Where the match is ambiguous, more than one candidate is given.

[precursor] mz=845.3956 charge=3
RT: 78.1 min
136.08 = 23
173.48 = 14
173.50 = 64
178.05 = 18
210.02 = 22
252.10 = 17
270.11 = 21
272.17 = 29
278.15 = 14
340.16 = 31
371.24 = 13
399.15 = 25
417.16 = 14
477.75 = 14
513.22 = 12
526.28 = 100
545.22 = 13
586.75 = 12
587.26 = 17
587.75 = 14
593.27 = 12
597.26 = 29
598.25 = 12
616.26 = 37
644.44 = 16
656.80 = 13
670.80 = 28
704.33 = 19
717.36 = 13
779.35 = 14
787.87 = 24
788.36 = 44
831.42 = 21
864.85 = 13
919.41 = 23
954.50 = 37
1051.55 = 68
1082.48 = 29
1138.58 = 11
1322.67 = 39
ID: (+42.01)-ASSEQAEQPNQPSSPPGSENVVPR
Certainty: fairly high
Competing matches: none
Modified residues: acetylation on the N-terminus; Formula: C104H164N32O42; Share of listed intensity explained: 49%; Cleavages seen: 10 of 23; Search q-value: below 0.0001; From protein: Peroxisomal membrane protein PEX14 (Pex14, Q9R0A0); Location: 2-25; Taxon: Mus musculus
Fragment assignments:
272.17 → y_2 +PR
371.24 → y_3 +V
954.50 → y_9
477.75 → y_9^2
1051.55 → y_10 +P
526.28 → y_10^2
1138.58 → y_11 +S
1322.67 → y_13 +PS
831.42 → y_16^2 +PNQ
417.16 → b_4
545.22 → b_5 +Q
616.26 → b_6 +A
270.11 → b_3-H2O
399.15 → b_4-H2O
598.25 → b_6-H2O
340.16 → QPN internal

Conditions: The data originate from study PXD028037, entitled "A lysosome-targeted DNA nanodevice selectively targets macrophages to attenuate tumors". The sample was obtained from Mus musculus. Enzymatic digestion was performed using trypsin. Run on Orbitrap Fusion Lumos, fragmented with HCD.